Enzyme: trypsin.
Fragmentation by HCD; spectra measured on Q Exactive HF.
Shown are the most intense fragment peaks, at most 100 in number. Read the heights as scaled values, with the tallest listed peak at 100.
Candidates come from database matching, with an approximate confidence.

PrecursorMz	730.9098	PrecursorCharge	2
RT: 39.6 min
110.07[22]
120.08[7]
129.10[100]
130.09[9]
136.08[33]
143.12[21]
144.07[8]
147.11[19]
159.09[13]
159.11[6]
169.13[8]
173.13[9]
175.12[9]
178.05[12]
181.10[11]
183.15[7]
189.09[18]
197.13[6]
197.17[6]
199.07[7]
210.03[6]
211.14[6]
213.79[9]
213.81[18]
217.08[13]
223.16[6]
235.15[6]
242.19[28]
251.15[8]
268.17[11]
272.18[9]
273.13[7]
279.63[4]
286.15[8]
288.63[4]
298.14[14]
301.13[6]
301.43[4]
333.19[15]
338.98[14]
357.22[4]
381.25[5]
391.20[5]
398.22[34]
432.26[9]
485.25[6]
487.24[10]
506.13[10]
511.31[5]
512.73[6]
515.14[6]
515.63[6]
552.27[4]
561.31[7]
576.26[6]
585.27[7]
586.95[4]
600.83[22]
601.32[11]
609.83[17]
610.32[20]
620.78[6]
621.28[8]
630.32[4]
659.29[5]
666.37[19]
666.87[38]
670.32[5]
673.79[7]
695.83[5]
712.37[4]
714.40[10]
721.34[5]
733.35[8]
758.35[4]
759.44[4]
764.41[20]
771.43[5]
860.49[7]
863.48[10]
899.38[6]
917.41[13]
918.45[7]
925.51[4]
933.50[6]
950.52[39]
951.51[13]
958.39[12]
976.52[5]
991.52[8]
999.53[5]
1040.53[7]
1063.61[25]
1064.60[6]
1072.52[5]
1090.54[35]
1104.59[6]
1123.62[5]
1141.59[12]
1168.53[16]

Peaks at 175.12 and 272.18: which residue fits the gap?
The residue mass of proline (P) is 97.05, which matches the gap of 97.06.

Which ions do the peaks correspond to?
175.12 y_1 +R; 272.18 y_2 +P; 764.41 y_7; 863.48 y_8 +V; 950.52 y_9 +S; 1063.61 y_10 +L; 600.83 y_11++ +H; 398.22 b_3 +LFH; 511.31 b_4 +L; 933.50 y_9-NH3; 110.07 imm(H); 120.08 imm(F)

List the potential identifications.
LFHLSVGGIQHPR - very strong

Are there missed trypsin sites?
Count: 0.

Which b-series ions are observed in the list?
b3 and b4.

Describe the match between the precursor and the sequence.
The expected m/z is 730.9097, making the error +0.2 ppm.

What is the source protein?
Glutathione S-transferase 3, mitochondrial (mgst3a, Q7ZUH8), residues 72 to 84.